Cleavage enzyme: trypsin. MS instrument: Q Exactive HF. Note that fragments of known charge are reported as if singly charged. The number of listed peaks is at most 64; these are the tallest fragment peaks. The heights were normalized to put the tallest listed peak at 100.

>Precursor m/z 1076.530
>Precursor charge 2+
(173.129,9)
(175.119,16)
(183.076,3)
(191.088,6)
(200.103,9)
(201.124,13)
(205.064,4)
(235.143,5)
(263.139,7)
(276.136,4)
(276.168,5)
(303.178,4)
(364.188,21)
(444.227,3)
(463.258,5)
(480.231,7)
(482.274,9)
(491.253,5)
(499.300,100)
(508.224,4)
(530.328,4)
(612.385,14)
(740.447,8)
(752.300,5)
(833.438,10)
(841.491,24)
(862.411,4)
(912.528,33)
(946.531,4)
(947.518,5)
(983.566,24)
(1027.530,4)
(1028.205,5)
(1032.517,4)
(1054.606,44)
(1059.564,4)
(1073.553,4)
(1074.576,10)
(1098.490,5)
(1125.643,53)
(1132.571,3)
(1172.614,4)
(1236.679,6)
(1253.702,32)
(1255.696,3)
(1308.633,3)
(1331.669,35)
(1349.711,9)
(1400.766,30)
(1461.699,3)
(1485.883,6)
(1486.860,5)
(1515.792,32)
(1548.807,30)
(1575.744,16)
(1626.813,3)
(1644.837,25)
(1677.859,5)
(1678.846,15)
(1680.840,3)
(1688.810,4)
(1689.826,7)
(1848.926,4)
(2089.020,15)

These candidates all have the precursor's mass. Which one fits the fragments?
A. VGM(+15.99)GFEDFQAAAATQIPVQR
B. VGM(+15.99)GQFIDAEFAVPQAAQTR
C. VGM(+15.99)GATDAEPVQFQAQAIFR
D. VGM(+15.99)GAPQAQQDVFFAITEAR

A
Matching b and y ions: 17 for A, 3 for B, 2 for C and 2 for D.

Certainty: secure
Explained peaks:
499.300 → y4
1125.643 → y11
1054.606 → y10
912.528 → y8
1253.702 → y12
1515.792 → y14
1400.766 → y13
1644.837 → y15
983.566 → y9
841.491 → y7
175.119 → y1
612.385 → y5
200.103 → int(QA)
482.274 → y4-NH3
740.447 → y6
480.231 → a5
1236.679 → y12-NH3
752.300 → b7
508.224 → b5
276.136 → a3
1848.926 → y17
205.064 → int(GM(+15.99))
303.178 → y2
444.227 → b5-CH4SO